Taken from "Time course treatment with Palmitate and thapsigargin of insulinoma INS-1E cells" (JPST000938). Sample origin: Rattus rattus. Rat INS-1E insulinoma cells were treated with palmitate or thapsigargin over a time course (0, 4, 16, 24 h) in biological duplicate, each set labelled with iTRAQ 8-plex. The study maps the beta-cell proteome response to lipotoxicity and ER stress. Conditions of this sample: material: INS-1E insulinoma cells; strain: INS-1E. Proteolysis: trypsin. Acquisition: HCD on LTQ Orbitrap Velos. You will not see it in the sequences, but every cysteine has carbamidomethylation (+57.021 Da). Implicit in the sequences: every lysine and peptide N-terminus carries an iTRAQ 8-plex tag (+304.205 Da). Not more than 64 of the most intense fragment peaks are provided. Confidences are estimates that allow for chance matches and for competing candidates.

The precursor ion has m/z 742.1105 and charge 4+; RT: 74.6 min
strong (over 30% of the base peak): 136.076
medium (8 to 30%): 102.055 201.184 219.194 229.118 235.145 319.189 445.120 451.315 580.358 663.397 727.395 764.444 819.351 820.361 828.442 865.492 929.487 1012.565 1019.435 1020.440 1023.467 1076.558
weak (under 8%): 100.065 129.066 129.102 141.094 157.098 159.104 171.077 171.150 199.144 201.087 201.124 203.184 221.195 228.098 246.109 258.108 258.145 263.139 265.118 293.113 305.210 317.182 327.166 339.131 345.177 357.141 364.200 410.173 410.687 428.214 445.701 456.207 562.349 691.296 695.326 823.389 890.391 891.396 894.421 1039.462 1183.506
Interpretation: W(diox)GDAGAEYVMESTGVFTTM(ox)EK (prob. 0.85) or none of these (prob. 0.15)
Theoretical neutral mass: 2964.3982 Da | Error: +4.9 ppm | Explained intensity: 53% | Protein: Glyceraldehyde-3-phosphate dehydrogenase (Gapdh, E9PTV9) | Neutral mass: 2964.413 Da
Peak identities:
imm(E) 102.055
imm(Y) 136.076
internal STG-18 228.098
internal STG 246.109
internal GAE 258.108
internal TGV 258.145
intact tag 305.210
internal STGV 345.177
y3^2 364.200
y1 451.315
y2-18 562.349
y2 580.358
y3-64 663.397
b3 695.326
y3 727.395
y4-64 764.444
b5 823.389
y4 828.442
y5-64 865.492
b6 894.421
y5 929.487
y6-64 1012.565
b7 1023.467
y6 1076.558